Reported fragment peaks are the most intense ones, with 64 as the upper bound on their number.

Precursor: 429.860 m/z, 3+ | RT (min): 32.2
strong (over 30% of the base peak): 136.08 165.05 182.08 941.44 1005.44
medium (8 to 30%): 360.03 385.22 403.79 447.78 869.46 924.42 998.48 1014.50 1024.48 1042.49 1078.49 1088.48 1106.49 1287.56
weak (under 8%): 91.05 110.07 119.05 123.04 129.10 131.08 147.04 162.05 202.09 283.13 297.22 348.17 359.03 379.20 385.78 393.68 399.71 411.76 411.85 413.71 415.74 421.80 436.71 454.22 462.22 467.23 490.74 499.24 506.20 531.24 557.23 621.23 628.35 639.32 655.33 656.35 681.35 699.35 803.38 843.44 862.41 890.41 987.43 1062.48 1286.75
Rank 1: RLDDRM(ox)SDTY [0.99]
Modifications: oxidation on M6
Elemental formula: C51H82N16O21S
Bond coverage: 6 of 9
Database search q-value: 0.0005
Protein match: Voltage-gated potassium channel regulatory subunit KCNG3 (KCNG3, Q8TAE7)
Location: 115-124
Precursor neutral mass: 1286.558 Da
Order not shown by the fragments: R1-D3, D4-R5
Peaks accounted for: 182.08 y1; 283.13 y2; 385.22 b3; 656.35 b5; 803.38 b6; 890.41 b7; 1005.44 b8; 1106.49 b9; 557.23 y9-H2O++; 639.32 b5-NH3; 393.68 b6-NH3++; 436.71 b7-H2O++; 941.44 b8-CH4SO; 987.43 b8-H2O; 1042.49 b9-CH4SO; 1088.48 b9-H2O; 628.35 a5; 862.41 a7; 1078.49 a9; 1287.56 precursor; 506.20 internal-DRM(ox)S; 136.08 imm Y

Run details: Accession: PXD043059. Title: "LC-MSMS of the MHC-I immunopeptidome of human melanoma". The sample derives from Homo sapiens. Sample conditions: extract: MHC class I immunoprecipitated peptides. Note that the peptides were measured with no protease digestion. Acquisition instrument: orbitrap.